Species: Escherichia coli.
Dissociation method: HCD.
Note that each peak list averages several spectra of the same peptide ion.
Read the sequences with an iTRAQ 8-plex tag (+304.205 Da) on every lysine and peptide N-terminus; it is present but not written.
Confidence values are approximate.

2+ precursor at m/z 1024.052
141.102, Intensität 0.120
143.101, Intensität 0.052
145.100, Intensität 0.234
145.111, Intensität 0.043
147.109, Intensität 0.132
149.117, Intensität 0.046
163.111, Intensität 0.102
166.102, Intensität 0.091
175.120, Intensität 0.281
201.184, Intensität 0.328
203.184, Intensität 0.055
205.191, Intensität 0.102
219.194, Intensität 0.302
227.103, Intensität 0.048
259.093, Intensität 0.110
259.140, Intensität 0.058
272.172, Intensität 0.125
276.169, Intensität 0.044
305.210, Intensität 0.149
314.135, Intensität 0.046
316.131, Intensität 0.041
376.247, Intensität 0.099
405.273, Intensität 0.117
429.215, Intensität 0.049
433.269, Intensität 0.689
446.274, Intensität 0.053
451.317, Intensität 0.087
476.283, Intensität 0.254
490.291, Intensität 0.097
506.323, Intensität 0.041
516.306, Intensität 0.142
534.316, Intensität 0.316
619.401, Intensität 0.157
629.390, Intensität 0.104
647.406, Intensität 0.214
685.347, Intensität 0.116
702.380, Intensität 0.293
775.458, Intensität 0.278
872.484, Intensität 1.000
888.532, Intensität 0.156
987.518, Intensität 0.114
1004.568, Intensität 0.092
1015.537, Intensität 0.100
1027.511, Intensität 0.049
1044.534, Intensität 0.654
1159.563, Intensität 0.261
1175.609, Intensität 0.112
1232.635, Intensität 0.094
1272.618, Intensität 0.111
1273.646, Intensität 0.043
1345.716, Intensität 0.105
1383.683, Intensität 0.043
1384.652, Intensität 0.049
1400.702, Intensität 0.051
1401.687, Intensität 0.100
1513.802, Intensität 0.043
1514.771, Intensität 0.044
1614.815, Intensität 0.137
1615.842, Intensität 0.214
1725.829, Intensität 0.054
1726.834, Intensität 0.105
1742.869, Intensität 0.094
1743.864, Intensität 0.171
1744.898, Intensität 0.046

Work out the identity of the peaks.
m/z 175.12: y1
m/z 227.10: internal-PE
m/z 259.14: y2-NH3
m/z 276.17: y2
m/z 305.21: tag ion
m/z 314.14: internal-PES
m/z 405.27: a1
m/z 433.27: b1
m/z 476.28: y4
m/z 506.32: a2
m/z 516.31: b2-H2O
m/z 534.32: b2
m/z 619.40: a3
m/z 629.39: b3-H2O
m/z 647.41: b3
m/z 685.35: y6-NH3
m/z 702.38: y6
m/z 775.46: b4
m/z 872.48: y8
m/z 888.53: b5
m/z 987.52: y9
m/z 1015.54: parent-NH3^2+
m/z 1027.51: y10-NH3
m/z 1044.53: y10
m/z 1159.56: y11
m/z 1175.61: b8
m/z 1232.64: b9
m/z 1272.62: y12
m/z 1345.72: b10
m/z 1383.68: y13-NH3
m/z 1400.70: y13
m/z 1513.80: y14
m/z 1614.82: y15
m/z 1615.84: y15 isotope

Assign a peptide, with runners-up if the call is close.
  QTIQLN(+0.98)GN(+0.98)GIPESITR (prob. 0.99)

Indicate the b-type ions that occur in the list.
b1, b2, b3, b4, b5, b8, b9 and b10.

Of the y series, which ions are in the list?
y1, y2, y4, y6, y8, y9, y10, y11, y12, y13, y14 and y15.

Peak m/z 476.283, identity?
m/z 476.283 is y4: the last 4 residues (SITR), charge 1+.